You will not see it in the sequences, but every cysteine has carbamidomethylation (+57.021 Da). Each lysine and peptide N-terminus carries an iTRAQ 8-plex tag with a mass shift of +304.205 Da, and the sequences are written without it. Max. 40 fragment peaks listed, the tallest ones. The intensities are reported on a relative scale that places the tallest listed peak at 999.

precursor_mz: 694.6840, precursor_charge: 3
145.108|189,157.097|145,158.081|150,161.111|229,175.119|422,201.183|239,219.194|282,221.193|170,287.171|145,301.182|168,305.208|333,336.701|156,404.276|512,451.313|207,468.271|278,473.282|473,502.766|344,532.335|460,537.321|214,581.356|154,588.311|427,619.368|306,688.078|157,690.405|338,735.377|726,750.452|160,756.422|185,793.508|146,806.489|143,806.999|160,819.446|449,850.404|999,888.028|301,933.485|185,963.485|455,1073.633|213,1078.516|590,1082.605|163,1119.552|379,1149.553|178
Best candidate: VQSAENADLDFDAVQR
Probability correct: 99%
Close rivals: none found
Modified residues: only the fixed ones | Formula: C81[13C]7H140N25[15N]O32 | Calculated monoisotopic mass: 2081.0332 Da | Intensity explained: 58% | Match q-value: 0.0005 | Protein match: phosphoribosylformylglycinamidine synthase (PHATRDRAFT_17772, B7FQE5) | Position in protein: 475-490 | Species: Phaeodactylum tricornutum | Measured neutral mass: 2081.030 Da | Order not shown by the fragments: A13-Q15
Ion assignments: 850.404 y7+; 735.377 y6+; 1078.516 y9+; 404.276 b1+; 473.282 y4+; 532.335 b2+; 963.485 y8+; 819.446 b5+; 588.311 y5+; 175.119 y1+; 1119.552 b8+; 690.405 b4+; 619.368 b3+; 933.485 b6+; 1149.553 y10+

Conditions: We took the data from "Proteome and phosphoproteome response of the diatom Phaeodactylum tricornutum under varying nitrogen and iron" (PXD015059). Sample source (organism): Phaeodactylum tricornutum. Sample conditions: material: cells. Peptides were produced with trypsin as the protease. Mass spectrometer: LTQ Orbitrap Velos.